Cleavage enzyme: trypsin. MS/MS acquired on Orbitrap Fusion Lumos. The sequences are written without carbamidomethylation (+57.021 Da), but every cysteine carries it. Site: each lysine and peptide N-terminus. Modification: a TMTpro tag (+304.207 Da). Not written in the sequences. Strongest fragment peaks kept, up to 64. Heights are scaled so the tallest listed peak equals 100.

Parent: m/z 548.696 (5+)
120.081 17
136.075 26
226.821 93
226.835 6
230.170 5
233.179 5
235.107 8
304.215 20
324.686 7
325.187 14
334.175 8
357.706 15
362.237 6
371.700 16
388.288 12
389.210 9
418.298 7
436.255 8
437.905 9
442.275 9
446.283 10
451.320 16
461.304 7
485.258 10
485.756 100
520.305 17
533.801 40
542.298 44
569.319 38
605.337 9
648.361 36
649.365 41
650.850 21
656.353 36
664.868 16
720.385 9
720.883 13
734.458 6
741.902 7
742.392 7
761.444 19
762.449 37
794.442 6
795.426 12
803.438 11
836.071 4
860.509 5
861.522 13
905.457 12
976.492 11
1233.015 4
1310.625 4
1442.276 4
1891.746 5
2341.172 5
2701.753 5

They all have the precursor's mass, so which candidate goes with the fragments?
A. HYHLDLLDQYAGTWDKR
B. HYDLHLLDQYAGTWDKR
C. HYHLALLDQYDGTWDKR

HYHLDLLDQYAGTWDKR, option A. b and y ions matched to peaks: 13 for A, 11 for B and 7 for C.

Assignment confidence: 99%
What each peak is: 485.756 [b5++], 542.298 [b6++], 533.801 [y6++], 569.319 [y7++], 656.353 [b8++], 136.075 [immonium Y], 650.850 [y8++], 304.215 [y2++], 371.700 [b3++], 720.883 [b9++ isotope], 720.385 [b9++], 437.905 [b8+++], 605.337 [b2], 442.275 [b1], 235.107 [internal-YA], 742.392 [b3]